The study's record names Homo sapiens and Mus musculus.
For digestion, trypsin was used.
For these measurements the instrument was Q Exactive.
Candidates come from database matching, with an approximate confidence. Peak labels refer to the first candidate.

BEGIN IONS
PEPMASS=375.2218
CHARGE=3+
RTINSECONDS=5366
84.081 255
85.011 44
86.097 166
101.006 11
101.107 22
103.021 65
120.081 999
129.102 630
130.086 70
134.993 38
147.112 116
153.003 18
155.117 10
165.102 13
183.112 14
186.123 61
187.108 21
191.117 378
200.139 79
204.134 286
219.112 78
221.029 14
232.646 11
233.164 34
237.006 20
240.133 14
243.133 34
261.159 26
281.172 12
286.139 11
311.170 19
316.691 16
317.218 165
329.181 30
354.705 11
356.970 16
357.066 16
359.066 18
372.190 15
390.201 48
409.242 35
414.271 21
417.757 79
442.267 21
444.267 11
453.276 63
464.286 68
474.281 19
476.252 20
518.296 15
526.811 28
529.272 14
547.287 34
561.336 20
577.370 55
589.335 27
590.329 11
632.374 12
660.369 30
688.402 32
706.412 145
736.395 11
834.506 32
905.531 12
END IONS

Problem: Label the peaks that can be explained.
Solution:
| m/z | ion |
|---|---|
| 84.081 | immonium K-NH3 |
| 86.097 | immonium L/I |
| 101.107 | immonium K |
| 120.081 | immonium F |
| 129.102 | y1-H2O |
| 130.086 | y1-NH3 |
| 147.112 | y1 |
| 186.123 | y2-H2O |
| 187.108 | y2-NH3 |
| 191.117 | a2 |
| 200.139 | AK internal |
| 204.134 | y2 |
| 219.112 | b2 |
| 232.646 | y4 2+ |
| 233.164 | LF-CO internal |
| 243.133 | EL internal |
| 261.159 | LF internal |
| 311.170 | AKE-H2O internal |
| 317.218 | y3 |
| 329.181 | AKE internal |
| 372.190 | ELF-H2O internal |
| 390.201 | ELF internal |
| 409.242 | y7-NH3 2+ |
| 417.757 | y7 2+ |
| 442.267 | AKEL internal |
| 444.267 | y8-H2O 2+ |
| 453.276 | y8 2+ |
| 464.286 | y4 |
| 476.252 | FAKE internal |
| 518.296 | y9-NH3 2+ |
| 526.811 | y9 2+ |
| 529.272 | b5-H2O |
| 547.287 | b5 |
| 577.370 | y5 |
| 632.374 | a6 |
| 660.369 | b6 |
| 688.402 | y6-H2O |
| 706.412 | y6 |
| 834.506 | y7 |

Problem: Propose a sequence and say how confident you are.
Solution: AFAKELFLGK
Confidence: 0.99

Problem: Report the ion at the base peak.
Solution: The signal at m/z 120.081 is annotated immonium F: the immonium ion of phenylalanine.

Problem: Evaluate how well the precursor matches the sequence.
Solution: The m/z calculates to 375.2219, so the error is -0.1 ppm.

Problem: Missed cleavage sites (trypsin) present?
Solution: 1 altogether: after K4.

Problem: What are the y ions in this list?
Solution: y1, y2, y3, y4, y5, y6, y7, y8 and y9.